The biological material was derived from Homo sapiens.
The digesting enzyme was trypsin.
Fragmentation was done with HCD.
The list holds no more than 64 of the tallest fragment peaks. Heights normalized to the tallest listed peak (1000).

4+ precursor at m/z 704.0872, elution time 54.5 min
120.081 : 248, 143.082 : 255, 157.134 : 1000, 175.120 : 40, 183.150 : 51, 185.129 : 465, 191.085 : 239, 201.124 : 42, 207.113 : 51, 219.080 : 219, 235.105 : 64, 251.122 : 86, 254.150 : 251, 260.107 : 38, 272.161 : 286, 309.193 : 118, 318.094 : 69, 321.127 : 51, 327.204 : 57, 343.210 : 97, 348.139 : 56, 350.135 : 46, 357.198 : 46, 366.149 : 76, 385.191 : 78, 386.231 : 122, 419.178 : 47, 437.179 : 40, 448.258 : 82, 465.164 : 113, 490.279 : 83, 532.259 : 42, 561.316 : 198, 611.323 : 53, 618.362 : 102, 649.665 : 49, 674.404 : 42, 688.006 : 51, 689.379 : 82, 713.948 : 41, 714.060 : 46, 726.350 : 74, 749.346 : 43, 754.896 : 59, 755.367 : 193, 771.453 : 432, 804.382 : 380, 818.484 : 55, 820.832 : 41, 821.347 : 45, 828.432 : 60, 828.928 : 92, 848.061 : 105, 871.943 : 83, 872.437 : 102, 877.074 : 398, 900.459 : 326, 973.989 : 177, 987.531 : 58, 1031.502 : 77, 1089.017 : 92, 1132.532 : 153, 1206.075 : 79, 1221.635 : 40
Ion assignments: 175.120: y1, 343.210: y3, 490.279: y4, 561.316: y5, 674.404: y6, 771.453: y7, 386.231: y7 2+, 987.531: y9, 1221.635: y11, 611.323: y11 2+, 689.379: y12 2+, 754.896: y13 2+, 828.432: y14 2+, 871.943: y15 2+, 900.459: y16 2+, 973.989: y17 2+, 649.665: y17 3+, 1031.502: y18 2+, 688.006: y18 3+, 1089.017: y19 2+, 726.350: y19 3+, 1132.532: y20 2+, 755.367: y20 3+, 1206.075: y21 2+, 804.382: y21 3+, 848.061: y22 3+, 877.074: y23 3+, 185.129: b2, 272.161: b3, 254.150: b3-H2O, 385.191: b4-H2O, 532.259: b5-H2O, 157.134: a2, 191.085: internal-SM-CO, 201.124: internal-LS, 219.080: internal-SM, 318.094: internal-SDD, 348.139: internal-SMF-H2O, 350.135: internal-FSD, 366.149: internal-SMF, 465.164: internal-FSDD, 120.081: imm F, 828.928: y14 2+ M+1, 872.437: y15 2+ M+1
Possible peptides:
1) ALSMFSDDFGSFMRPHSEPLAFPAR 99%
Modified residues: none
Monoisotopic mass: 2812.3101 Da
Share of listed intensity explained: 84%
Bond coverage: 20 of 24
Protein: Heat shock protein beta-7 (HSPB7, Q9UBY9)
Protein positions: 44-68
Observed mass: 2812.320 Da
Residues whose order the peaks leave open: A1-L2, P15-H16, S17-E18, P23-A24